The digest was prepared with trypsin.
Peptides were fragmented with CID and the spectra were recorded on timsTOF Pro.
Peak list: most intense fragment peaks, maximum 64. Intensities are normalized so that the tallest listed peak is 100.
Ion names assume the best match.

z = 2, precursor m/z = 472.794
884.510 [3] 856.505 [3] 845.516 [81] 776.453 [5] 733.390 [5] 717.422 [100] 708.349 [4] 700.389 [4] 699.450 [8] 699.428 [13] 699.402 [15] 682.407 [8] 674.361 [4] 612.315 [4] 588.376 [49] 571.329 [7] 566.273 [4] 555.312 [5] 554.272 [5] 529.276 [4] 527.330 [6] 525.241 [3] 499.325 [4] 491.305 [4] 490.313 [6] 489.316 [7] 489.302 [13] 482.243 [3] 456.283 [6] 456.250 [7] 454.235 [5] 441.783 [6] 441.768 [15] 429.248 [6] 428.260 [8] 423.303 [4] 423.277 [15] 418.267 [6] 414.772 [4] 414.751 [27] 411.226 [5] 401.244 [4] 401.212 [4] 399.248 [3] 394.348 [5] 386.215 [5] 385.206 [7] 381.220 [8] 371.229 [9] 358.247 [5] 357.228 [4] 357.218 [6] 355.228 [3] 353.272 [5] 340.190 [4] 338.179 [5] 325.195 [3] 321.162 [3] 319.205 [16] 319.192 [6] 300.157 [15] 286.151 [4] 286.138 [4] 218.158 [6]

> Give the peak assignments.
y3 at 319.19, y4 at 418.27, y5 at 489.30, y6 at 588.38, y7 at 717.42, y8 at 845.52, b3 at 357.22, b4 at 456.28, b5 at 527.33, y4-NH3 at 401.24, y7-H2O at 699.40, y7-NH3 at 700.39, y8-NH3++ at 414.75, b3-NH3 at 340.19, a5 at 499.33, internal EVA at 300.16, internal VAVT at 371.23

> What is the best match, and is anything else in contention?
VKEVAVTAK
Chance of being right: 0.99
Alternative assignments: none in contention

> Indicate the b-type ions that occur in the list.
b3, b4 and b5.

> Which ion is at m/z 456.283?
For m/z 456.283, the assignment is b4: the first 4 residues (VKEV), charge 1+.